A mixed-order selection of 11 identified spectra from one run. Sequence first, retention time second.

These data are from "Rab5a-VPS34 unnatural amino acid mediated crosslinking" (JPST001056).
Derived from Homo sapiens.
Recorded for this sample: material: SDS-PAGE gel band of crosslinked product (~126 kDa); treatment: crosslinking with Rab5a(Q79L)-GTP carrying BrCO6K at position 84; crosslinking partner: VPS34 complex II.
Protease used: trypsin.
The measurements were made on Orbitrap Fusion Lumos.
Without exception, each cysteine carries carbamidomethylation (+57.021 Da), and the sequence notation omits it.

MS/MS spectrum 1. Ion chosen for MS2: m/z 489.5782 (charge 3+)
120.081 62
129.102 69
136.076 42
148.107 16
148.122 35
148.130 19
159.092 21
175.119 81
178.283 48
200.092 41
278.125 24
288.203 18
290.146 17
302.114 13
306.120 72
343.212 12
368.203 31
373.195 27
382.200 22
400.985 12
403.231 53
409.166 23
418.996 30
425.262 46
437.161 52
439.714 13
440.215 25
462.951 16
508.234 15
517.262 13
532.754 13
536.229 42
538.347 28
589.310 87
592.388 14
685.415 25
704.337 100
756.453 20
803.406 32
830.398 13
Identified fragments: 159.092 immonium W; 175.119 y1; 278.125 a3; 290.146 y2; 302.114 int DW; 306.120 b3; 373.195 b7-H2O²⁺; 382.200 b7²⁺; 403.231 y3; 409.166 a4; 437.161 b4; 439.714 b8²⁺; 508.234 a5; 532.754 b9²⁺; 536.229 b5; 589.310 y4; 704.337 y5; 803.406 y6
Putative IDs:
#1 [Gln->pyro-Glu]-QGHMVKVDWLDR	99%
tR = 58.7 min

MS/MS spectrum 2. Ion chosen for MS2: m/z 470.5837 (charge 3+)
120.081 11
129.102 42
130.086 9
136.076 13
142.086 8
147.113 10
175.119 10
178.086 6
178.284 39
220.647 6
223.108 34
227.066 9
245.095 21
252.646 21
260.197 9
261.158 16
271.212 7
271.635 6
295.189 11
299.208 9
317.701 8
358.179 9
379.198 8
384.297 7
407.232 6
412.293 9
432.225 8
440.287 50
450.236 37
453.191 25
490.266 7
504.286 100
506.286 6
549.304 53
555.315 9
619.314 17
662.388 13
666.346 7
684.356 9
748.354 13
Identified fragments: 129.102 y1-H2O; 130.086 y1-NH3; 136.076 immonium Y; 147.113 y1; 220.647 y4-CH4SO²⁺; 223.108 a2; 245.095 int PM[Oxidation]; 252.646 y4²⁺; 260.197 y2; 299.208 int KAV; 358.179 int PM[Oxidation]L; 379.198 b3; 407.232 y3; 412.293 int KAVL; 432.225 b4-H2O; 440.287 y4-CH4SO; 450.236 b4; 504.286 y4; 549.304 b5; 555.315 y5-CH4SO; 619.314 y5; 662.388 b6; 684.356 y6-CH4SO; 748.354 y6
Putative IDs:
#1 SYKAVLEDPM[Oxidation]LK	99%
tR = 42.5 min

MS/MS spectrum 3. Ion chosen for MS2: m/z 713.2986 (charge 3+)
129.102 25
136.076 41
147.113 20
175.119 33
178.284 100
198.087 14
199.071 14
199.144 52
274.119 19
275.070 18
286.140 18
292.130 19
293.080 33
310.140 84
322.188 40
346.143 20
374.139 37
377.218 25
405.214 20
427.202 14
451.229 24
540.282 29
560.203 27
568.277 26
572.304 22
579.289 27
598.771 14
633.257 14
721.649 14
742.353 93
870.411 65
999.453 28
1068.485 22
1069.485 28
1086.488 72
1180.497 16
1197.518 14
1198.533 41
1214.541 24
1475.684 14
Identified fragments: 136.076 immonium Y; 175.119 y1; 286.140 int VEG; 292.130 int QY; 322.188 y2; 451.229 y3; 579.289 y4; 598.771 y9-H2O²⁺; 742.353 y5; 870.411 y6; 999.453 y7; 1086.488 y8; 1197.518 y9-NH3; 1214.541 y9
Putative IDs:
#1 EM[Oxidation]VEGM[Oxidation]GGTQSEQYQEFR	99%
tR = 53.6 min

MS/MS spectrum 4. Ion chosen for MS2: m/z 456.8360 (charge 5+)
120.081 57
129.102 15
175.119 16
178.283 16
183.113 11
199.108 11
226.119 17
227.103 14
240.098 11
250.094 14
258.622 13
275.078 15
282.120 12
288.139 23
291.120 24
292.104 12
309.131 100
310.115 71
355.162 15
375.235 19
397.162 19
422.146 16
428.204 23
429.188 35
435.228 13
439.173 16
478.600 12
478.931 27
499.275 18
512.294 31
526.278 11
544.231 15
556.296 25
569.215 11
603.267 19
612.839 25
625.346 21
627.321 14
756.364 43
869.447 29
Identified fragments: 120.081 immonium F; 175.119 y1; 199.108 int PE-CO; 227.103 int PE; 291.120 b3-H2O; 292.104 b3-NH3; 309.131 b3; 355.162 int PEQ; 375.235 y3; 435.228 y7²⁺; 439.173 b4-NH3; 499.275 y8²⁺; 512.294 y4; 556.296 y9²⁺; 603.267 b5; 612.839 y10²⁺; 627.321 y5; 756.364 y6; 869.447 y7
Putative IDs:
#1 NGHFFPEQVLNKIEDHSIR	99%
tR = 61.8 min

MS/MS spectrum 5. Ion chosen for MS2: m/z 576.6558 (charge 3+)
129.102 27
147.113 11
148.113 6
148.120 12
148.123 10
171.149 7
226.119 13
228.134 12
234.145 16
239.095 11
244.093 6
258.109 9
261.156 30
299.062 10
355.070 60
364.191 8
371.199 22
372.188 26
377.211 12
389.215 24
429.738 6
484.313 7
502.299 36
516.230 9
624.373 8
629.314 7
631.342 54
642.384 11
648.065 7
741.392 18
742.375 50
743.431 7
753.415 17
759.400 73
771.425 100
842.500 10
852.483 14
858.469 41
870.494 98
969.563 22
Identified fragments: 129.102 y1-H2O; 147.113 y1; 228.134 int VQ; 234.145 b4-NH3²⁺; 258.109 int QE; 261.156 y2; 371.199 y6-H2O²⁺; 372.188 y3-NH3; 377.211 b7-H2O²⁺; 389.215 y3; 429.738 y7²⁺; 484.313 b4; 502.299 y4; 624.373 b6-H2O; 631.342 y5; 642.384 b6; 741.392 y6-H2O; 742.375 y6-NH3; 743.431 a7; 753.415 b7-H2O; 759.400 y6; 771.425 b7; 842.500 a8; 852.483 b8-H2O; 858.469 y7; 870.494 b8; 969.563 b9
Putative IDs:
#1 KIIEGTEVVQEIQNK	99%
tR = 50.6 min

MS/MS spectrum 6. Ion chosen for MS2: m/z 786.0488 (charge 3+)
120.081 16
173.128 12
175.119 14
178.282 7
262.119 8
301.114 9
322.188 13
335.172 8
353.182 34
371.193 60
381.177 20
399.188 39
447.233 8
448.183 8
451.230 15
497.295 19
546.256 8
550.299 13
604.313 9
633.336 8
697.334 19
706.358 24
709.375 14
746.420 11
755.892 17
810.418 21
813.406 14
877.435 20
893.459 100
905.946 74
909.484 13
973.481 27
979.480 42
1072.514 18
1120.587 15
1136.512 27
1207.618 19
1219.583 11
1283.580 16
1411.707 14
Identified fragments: 120.081 immonium F; 175.119 y1; 262.119 int FGG; 301.114 int GGAD; 371.193 a4; 381.177 b4-H2O; 399.188 b4; 447.233 y8²⁺; 497.295 y4; 546.256 b5; 604.313 y12²⁺; 706.358 y14²⁺; 709.375 y6; 755.892 y15²⁺; 813.406 y16²⁺; 877.435 y18²⁺; 893.459 y8; 905.946 y19²⁺; 979.480 y20²⁺; 1120.587 y11; 1207.618 y12; 1411.707 y14
Putative IDs:
#1 [Gln->pyro-Glu]-QSSIFGGADVGFSGGIPSPDKGHR	99%
tR = 75.2 min

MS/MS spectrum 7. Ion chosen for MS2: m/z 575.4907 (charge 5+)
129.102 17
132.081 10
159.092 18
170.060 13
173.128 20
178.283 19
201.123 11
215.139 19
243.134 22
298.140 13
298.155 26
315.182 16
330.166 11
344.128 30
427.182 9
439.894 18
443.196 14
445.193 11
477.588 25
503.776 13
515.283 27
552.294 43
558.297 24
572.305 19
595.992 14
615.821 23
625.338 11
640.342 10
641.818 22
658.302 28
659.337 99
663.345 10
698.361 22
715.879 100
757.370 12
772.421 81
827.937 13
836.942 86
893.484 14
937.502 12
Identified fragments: 159.092 immonium W; 173.128 int SL-CO; 201.123 int SL; 215.139 int LE-CO; 243.134 int LE; 298.155 b2-NH3; 315.182 b2; 330.166 int SLE; 344.128 int PMD; 439.894 y11³⁺; 443.196 int PMDV; 445.193 int EDSL; 477.588 y12³⁺; 503.776 y8²⁺; 515.283 y13³⁺; 558.297 y14³⁺; 572.305 y9²⁺; 595.992 y15³⁺; 615.821 y10²⁺; 658.302 b5; 659.337 y11²⁺; 663.345 y17³⁺; 715.879 y12²⁺; 757.370 b6; 772.421 y13²⁺; 827.937 y14-H2O²⁺; 836.942 y14²⁺; 893.484 y15²⁺
Putative IDs:
#1 WKPMDVEDSLELLSSHYTNPTVRR	99%
tR = 77.2 min

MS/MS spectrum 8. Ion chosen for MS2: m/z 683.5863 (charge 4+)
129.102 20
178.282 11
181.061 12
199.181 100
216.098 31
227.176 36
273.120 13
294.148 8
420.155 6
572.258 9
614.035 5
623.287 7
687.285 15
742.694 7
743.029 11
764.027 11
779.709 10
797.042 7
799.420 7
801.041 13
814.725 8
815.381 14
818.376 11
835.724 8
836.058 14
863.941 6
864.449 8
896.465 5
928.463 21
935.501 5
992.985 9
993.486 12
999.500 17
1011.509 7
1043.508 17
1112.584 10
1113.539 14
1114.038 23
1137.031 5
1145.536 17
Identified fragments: 129.102 y1-H2O; 199.181 a2; 216.098 int SQ; 227.176 b2; 273.120 int SQG; 294.148 y2; 420.155 int SQGM[Oxidation]; 572.258 y4; 623.287 y5-CH4SO; 687.285 y5; 764.027 y19³⁺; 799.420 y13²⁺; 815.381 y6; 835.724 y21³⁺; 836.058 y21³⁺+i; 863.941 y14²⁺; 864.449 y14²⁺+i; 928.463 y7; 935.501 y8-CH4SO; 992.985 y16²⁺; 993.486 y16²⁺+i; 999.500 y8; 1011.509 y17-CH4SO²⁺; 1043.508 y17²⁺; 1112.584 y9; 1113.539 y19-CH4SO²⁺; 1114.038 y19-CH4SO²⁺+i; 1137.031 y19-NH3²⁺; 1145.536 y19²⁺
Putative IDs:
#1 LLSQGM[Oxidation]TEEEEDKLLALKDFMM[Oxidation]K	90%
#2 LLSQGM[Oxidation]TEEEEDKLLALKDFM[Oxidation]MK	5%
Positional isomers that this scan does not fully resolve.
tR = 75.6 min

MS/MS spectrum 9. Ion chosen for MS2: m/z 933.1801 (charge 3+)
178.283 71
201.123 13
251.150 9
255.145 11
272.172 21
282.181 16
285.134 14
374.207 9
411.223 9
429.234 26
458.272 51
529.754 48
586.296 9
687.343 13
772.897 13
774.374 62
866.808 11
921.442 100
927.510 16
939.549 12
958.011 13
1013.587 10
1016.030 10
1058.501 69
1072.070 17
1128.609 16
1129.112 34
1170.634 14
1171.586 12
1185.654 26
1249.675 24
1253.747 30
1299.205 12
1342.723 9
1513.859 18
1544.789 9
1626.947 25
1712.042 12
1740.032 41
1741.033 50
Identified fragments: 201.123 b2; 251.150 int LH; 255.145 y2-NH3; 272.172 y2; 282.181 b3-H2O; 285.134 int HF; 374.207 int PYL; 411.223 b4-H2O; 429.234 b4; 458.272 y4; 529.754 y9²⁺; 586.296 y10²⁺; 687.343 y6; 772.897 y13²⁺; 774.374 y7; 921.442 y8; 927.510 precursor-NH3³⁺; 958.011 y16²⁺; 1058.501 y9; 1072.070 y18²⁺; 1128.609 y19²⁺; 1129.112 y19²⁺+i; 1170.634 b20²⁺; 1171.586 y10; 1249.675 y21²⁺; 1253.747 b11; 1299.205 y22²⁺; 1342.723 y23²⁺; 1513.859 b13; 1544.789 y13; 1626.947 b14; 1712.042 a15; 1740.032 b15; 1741.033 b15+i
Putative IDs:
#1 LSVEILLDRITPYLLHFSNDSVPR	99%
tR = 107.2 min

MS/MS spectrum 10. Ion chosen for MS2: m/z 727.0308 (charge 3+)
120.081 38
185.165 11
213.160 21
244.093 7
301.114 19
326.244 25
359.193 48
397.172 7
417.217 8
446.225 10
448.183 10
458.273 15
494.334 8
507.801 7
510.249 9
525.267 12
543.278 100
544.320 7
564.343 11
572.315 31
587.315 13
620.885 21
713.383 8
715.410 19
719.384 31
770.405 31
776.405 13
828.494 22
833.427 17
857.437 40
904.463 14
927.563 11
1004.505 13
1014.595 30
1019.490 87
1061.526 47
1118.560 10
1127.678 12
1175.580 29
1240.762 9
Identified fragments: 120.081 immonium F; 244.093 int GAD; 301.114 int GGAD; 359.193 y3; 397.172 int PSPD; 417.217 b8²⁺; 446.225 y4; 510.249 b10²⁺; 525.267 y5-H2O; 543.278 y5; 544.320 a5; 572.315 b5; 713.383 y7; 719.384 b6; 770.405 y8; 776.405 b7; 833.427 b8; 857.437 y9; 904.463 b9; 1004.505 y10; 1019.490 b10; 1061.526 y11; 1118.560 b11; 1175.580 b12
Putative IDs:
#1 RQSSIFGGADVGFSGGIPSPDK	99%
tR = 67.8 min

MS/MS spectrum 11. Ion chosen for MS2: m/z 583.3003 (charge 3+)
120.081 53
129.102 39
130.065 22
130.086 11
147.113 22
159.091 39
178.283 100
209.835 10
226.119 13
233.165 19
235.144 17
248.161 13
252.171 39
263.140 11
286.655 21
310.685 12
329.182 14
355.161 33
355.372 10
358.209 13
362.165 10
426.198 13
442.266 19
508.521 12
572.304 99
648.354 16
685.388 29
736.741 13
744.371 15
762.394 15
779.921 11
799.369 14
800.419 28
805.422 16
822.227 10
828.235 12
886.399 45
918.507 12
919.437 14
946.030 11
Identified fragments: 120.081 immonium F; 129.102 y1-H2O; 130.086 y1-NH3; 147.113 y1; 159.091 immonium W; 226.119 int PQ; 233.165 a2; 286.655 y5²⁺; 329.182 y3-H2O; 355.161 int PQE; 426.198 int PQEA; 572.304 y5; 648.354 b5; 685.388 y6; 744.371 y12²⁺; 762.394 b6; 800.419 y7
Putative IDs:
#1 FLKCVNWDLPQEAK	99%
tR = 60.0 min